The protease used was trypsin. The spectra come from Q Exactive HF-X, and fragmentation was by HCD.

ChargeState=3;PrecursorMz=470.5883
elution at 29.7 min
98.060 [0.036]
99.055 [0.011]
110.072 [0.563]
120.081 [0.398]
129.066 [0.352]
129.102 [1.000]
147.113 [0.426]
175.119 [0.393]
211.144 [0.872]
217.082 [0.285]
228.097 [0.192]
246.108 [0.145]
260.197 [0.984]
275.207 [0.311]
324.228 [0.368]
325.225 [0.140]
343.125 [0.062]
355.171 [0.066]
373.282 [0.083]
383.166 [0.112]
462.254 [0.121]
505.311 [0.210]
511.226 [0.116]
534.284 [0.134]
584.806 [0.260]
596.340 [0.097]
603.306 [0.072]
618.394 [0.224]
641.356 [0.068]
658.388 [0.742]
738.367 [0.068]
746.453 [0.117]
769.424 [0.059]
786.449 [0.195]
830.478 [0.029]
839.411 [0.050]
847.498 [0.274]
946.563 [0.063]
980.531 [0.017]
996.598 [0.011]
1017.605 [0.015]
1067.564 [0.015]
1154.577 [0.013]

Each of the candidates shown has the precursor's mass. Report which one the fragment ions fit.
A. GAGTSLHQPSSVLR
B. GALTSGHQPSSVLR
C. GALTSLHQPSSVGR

Selected: B, GALTSGHQPSSVLR. Matching the b and y ions to the spectrum gives 6 for A, 10 for B and 7 for C.

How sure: high, 99%
Fragment assignments: imm. H 110.072, b2 129.066, y1 175.119, internal TSG-H2O 228.097, internal TSG 246.108, internal TSGH 383.166, y8++ 462.254, y10++ 534.284, y11++ 584.806, y12++ 641.356, y6 658.388, y7-NH3 769.424, y7 786.449, y9 980.531, y10 1067.564
Probable co-eluting peptide: TDSSAVTQLTTRK, charge 3, m/z 469.92; its peaks: y1 147.113, b2 217.082, y4 505.311, y5 618.394, y6 746.453, y7 847.498, y8 946.563, y9 1017.605